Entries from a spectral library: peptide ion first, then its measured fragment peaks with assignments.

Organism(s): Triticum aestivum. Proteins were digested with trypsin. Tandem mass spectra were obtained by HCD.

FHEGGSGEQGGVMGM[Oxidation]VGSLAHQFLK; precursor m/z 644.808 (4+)
110.072; 100 [imm H] / 120.081; 55 [imm F] / 129.066; 15 / 129.102; 58 [y1-H2O] / 130.086; 19 [y1-NH3] /
136.076; 39 / 143.118; 52 / 147.113; 39 [y1] / 169.134; 22 / 171.113; 31 /
173.129; 12 / 175.120; 23 / 187.072; 24 / 197.129; 20 / 201.124; 18 /
205.064; 16 / 214.119; 14 [int. GGV] / 233.165; 16 / 234.124; 23 / 253.094; 37 /
254.151; 11 / 260.198; 13 [y2] / 285.135; 33 [b2] / 300.156; 14 / 336.105; 17 [int. MGM[Oxidation]] /
368.121; 17 / 378.115; 26 / 414.177; 14 [b3] / 467.187; 16 / 514.245; 17 /
528.220; 12 [b5] / 550.316; 11 [y10^2] / 573.221; 13 / 597.412; 17 / 615.256; 11 [b6] /
620.354; 14 / 637.345; 12 / 652.347; 27 [y12^2] / 654.258; 17 [b7-H2O] / 672.259; 25 /
672.411; 17 / 685.867; 12 [y13-CH4SO^2] / 695.319; 11 / 703.351; 19 / 712.441; 19 /
717.868; 15 [y13^2] / 743.427; 19 [y6] / 767.871; 17 / 797.467; 48 / 801.317; 32 [b8] /
824.421; 12 [y16^2] / 825.528; 24 / 924.591; 17 / 943.543; 13 [y8] / 991.502; 13 /
1000.559; 53 [y9] / 1026.585; 25 / 1027.564; 21 / 1039.621; 39 / 1043.424; 11 [b11] /
1099.623; 23 [y10] / 1100.659; 14 / 1118.486; 14 / 1154.644; 58
Assignment confidence: 0.90
Other possibilities: FHEGGSGEQGGVM[Oxidation]GMVGSLAHQFLK (0.05)

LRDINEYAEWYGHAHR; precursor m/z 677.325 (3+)
110.072; 44 [imm H] / 120.081; 7 / 129.066; 8 / 129.103; 60 / 130.065; 13 /
130.086; 6 / 136.076; 90 [imm Y] / 147.113; 10 / 159.092; 73 [imm W] / 175.119; 39 [y1] /
183.113; 5 / 197.129; 33 / 201.123; 10 / 215.140; 47 / 216.135; 12 /
225.124; 19 / 242.152; 6 / 243.134; 8 / 260.641; 12 [y4^2] / 278.154; 10 /
289.152; 10 [y5^2] / 312.180; 10 [y2] / 353.183; 15 / 360.155; 6 / 370.688; 15 [y6^2] /
383.215; 17 [y3] / 415.213; 15 / 438.732; 6 / 455.211; 6 [y7-NH3^2] / 463.233; 6 /
463.725; 6 [y7^2] / 520.277; 14 [y4] / 544.256; 11 [b9-NH3^2] / 550.270; 6 / 577.297; 56 [y5] /
594.274; 6 / 612.353; 14 [b5] / 614.311; 5 / 632.310; 6 / 686.340; 10 /
713.397; 11 / 740.368; 100 / 741.382; 85 / 743.856; 13 / 747.332; 6 /
787.367; 9 / 822.376; 7 / 830.888; 14 / 855.409; 8 / 876.459; 5 [a7] /
886.406; 6 / 904.455; 19 [b7] / 921.393; 6 / 926.439; 28 [y7] / 947.493; 11 [a8] /
975.491; 19 [b8] / 1055.482; 21 [y8] / 1076.539; 15 [a9] / 1099.525; 50 / 1104.534; 49 [b9] /
1126.520; 11 [y9] / 1262.605; 5 / 1290.604; 11 [b10] / 1510.716; 6
Assignment confidence: 0.99

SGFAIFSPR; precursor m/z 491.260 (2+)
110.071; 3 / 120.081; 62 [imm F] / 129.103; 20 / 130.087; 9 / 136.076; 12 /
141.103; 3 / 147.113; 21 / 157.134; 2 / 169.097; 4 / 172.072; 16 /
175.119; 6 [y1] / 177.103; 3 / 178.050; 2 / 185.165; 100 / 186.124; 3 /
187.145; 7 / 191.119; 3 / 199.181; 3 / 201.124; 4 / 205.098; 4 /
213.160; 18 / 215.140; 2 / 219.113; 3 / 226.119; 3 / 233.165; 5 /
243.146; 4 / 255.146; 6 [y2-NH3] / 271.141; 22 / 274.119; 3 [b3-H2O] / 276.171; 2 /
292.130; 9 [b3] / 294.182; 12 / 304.169; 3 / 310.179; 3 [y5^2] / 316.166; 5 /
335.175; 2 [a4] / 342.222; 3 / 351.203; 29 / 359.203; 4 [y3] / 363.167; 3 [b4] /
373.188; 7 / 390.213; 2 / 418.209; 3 / 430.208; 5 / 447.235; 2 /
458.201; 6 / 472.260; 3 / 475.228; 5 / 498.272; 33 / 506.275; 16 [y4] /
577.278; 5 / 594.308; 3 / 597.341; 8 / 605.276; 4 / 618.350; 3 /
619.357; 15 [y5] / 622.299; 3 / 655.291; 3 / 690.396; 16 [y6] / 711.383; 6 /
722.316; 3 / 751.386; 4 / 768.405; 72 / 867.473; 26
Assignment confidence: 0.99

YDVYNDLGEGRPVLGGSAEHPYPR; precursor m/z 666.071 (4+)
110.071; 28 [imm H] / 119.049; 4 / 120.081; 3 / 129.103; 5 / 130.065; 4 /
136.076; 100 [imm Y] / 147.114; 3 / 159.092; 18 / 175.119; 6 [y1] / 187.108; 9 [int. DV-CO] /
201.124; 6 / 202.083; 4 [int. GGS] / 207.113; 4 / 215.103; 3 [int. DV] / 230.078; 8 [int. ND] /
233.093; 15 / 235.145; 10 [int. VY-CO] / 251.103; 20 [a2] / 255.146; 3 [y2-NH3] / 261.088; 3 [b2-H2O] /
263.140; 3 [int. VY] / 272.172; 4 [y2] / 278.114; 6 [int. YN] / 279.098; 43 [b2] / 335.177; 6 [y5^2] /
343.162; 3 [int. NDL] / 376.113; 3 / 378.166; 9 [b3] / 393.141; 13 [int. YND] / 400.195; 3 [int. GEGR] /
435.233; 3 [y3] / 461.202; 2 / 532.289; 40 [y4] / 535.758; 3 [y10^2] / 592.303; 3 [y11^2] /
593.638; 6 [y17^3] / 631.331; 8 [y18^3] / 669.347; 13 [y5] / 669.672; 5 [y19^3] / 690.357; 3 [y13^2] /
702.014; 3 / 707.689; 5 [y20^3] / 756.373; 3 / 762.045; 4 [y21^3] / 796.921; 12 [y15^2] /
798.399; 5 [y6] / 861.444; 6 [y16^2] / 869.426; 3 [y7] / 881.445; 4 [y17-NH3^2] / 889.953; 43 [y17^2] /
938.474; 3 / 946.493; 20 [y18^2] / 1004.008; 17 [y19^2] / 1013.493; 3 / 1052.529; 4 /
1061.036; 15 [y20^2] / 1066.520; 3 / 1070.504; 7 [y10] / 1110.552; 5 / 1134.571; 3 /
1142.562; 6 [y21^2] / 1183.580; 3 [y11] / 1223.641; 3 / 1379.707; 4 [y13]
Assignment confidence: 0.99

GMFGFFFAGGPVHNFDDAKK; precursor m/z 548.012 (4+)
110.072; 6 [imm H] / 113.071; 20 / 116.071; 5 / 120.081; 100 [imm F] / 129.103; 23 [y1-H2O] /
130.087; 4 [y1-NH3] / 147.114; 7 [y1] / 161.075; 8 [a2] / 169.136; 3 / 175.120; 5 /
177.101; 6 / 183.150; 6 / 187.145; 3 / 189.070; 4 [b2] / 205.098; 6 /
211.146; 3 / 212.105; 2 [int. GGP] / 225.763; 3 / 225.788; 3 / 251.150; 4 /
267.151; 3 / 287.172; 12 / 295.145; 2 / 300.671; 3 / 307.145; 3 /
346.248; 4 [y3] / 346.670; 2 / 347.170; 8 / 352.168; 4 [int. FGF] / 363.203; 8 /
364.201; 4 / 382.701; 2 / 393.213; 5 / 398.220; 5 / 461.277; 2 [y4] /
476.287; 9 / 487.745; 2 [y8^2] / 488.239; 2 / 545.290; 5 / 546.293; 6 /
556.311; 2 / 573.337; 35 / 614.302; 3 [y11^2] / 628.335; 2 / 642.824; 8 [y12^2] /
644.374; 8 / 678.340; 6 [y13^2] / 692.325; 9 / 694.322; 4 / 751.867; 2 [y14^2] /
752.380; 4 / 785.420; 3 / 791.435; 5 / 792.436; 6 / 793.414; 2 /
837.411; 3 [y7] / 848.428; 9 / 849.447; 10 / 850.440; 7 / 927.458; 2 [y17^2] /
974.469; 4 [y8] / 996.482; 3 / 1010.441; 3 / 1081.465; 2
Assignment confidence: 0.99